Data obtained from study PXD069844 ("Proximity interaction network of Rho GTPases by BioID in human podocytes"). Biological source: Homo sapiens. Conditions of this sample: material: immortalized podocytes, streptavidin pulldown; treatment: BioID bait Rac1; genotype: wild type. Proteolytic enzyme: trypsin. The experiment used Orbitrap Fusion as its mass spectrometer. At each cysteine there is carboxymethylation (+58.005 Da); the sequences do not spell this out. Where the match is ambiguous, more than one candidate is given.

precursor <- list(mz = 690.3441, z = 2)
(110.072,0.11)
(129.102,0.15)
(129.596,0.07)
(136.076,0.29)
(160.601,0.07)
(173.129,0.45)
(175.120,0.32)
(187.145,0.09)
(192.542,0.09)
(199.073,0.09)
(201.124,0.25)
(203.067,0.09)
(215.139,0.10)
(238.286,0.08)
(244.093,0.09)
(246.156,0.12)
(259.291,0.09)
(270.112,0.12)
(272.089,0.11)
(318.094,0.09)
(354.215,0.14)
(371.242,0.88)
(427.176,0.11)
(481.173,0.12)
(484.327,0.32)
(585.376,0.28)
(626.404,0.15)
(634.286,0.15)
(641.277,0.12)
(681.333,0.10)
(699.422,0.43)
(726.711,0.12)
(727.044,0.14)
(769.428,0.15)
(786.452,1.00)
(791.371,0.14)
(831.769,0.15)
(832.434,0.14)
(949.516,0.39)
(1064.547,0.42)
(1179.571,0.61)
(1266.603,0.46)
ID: LSDS(fo)YSNTLPVR
Match confidence: 0.90
Mods: formylation on S4
Chemical formula: C59H94N16O22
Monoisotopic mass: 1378.6729 Da
Mass error: +0.6 ppm
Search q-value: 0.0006
Source protein: BAR/IMD domain-containing adapter protein 2 (BAIAP2, Q9UQB8)
Protein positions: 333-344
Organism: Homo sapiens
Stretches of unproven order: P10-V11
Ions assigned:
(110.072,0.11) [none]
(129.102,0.15) [none]
(129.596,0.07) [none]
(136.076,0.29) [imm. Y]
(160.601,0.07) [none]
(173.129,0.45) [a2]
(175.120,0.32) [y1]
(187.145,0.09) [int. TL-28]
(192.542,0.09) [none]
(199.073,0.09) [none]
(201.124,0.25) [b2]
(203.067,0.09) [int. SD]
(215.139,0.10) [int. TL]
(238.286,0.08) [none]
(244.093,0.09) [none]
(246.156,0.12) [none]
(259.291,0.09) [none]
(270.112,0.12) [none]
(272.089,0.11) [none]
(318.094,0.09) [int. SDS(fo)]
(354.215,0.14) [y3-17]
(371.242,0.88) [y3]
(427.176,0.11) [none]
(481.173,0.12) [none]
(484.327,0.32) [y4]
(585.376,0.28) [y5]
(626.404,0.15) [none]
(634.286,0.15) [none]
(641.277,0.12) [none]
(681.333,0.10) [none]
(699.422,0.43) [y6]
(726.711,0.12) [none]
(727.044,0.14) [none]
(769.428,0.15) [y7-17]
(786.452,1.00) [y7]
(791.371,0.14) [none]
(831.769,0.15) [none]
(832.434,0.14) [none]
(949.516,0.39) [y8]
(1064.547,0.42) [y9]
(1179.571,0.61) [y10]
(1266.603,0.46) [y11]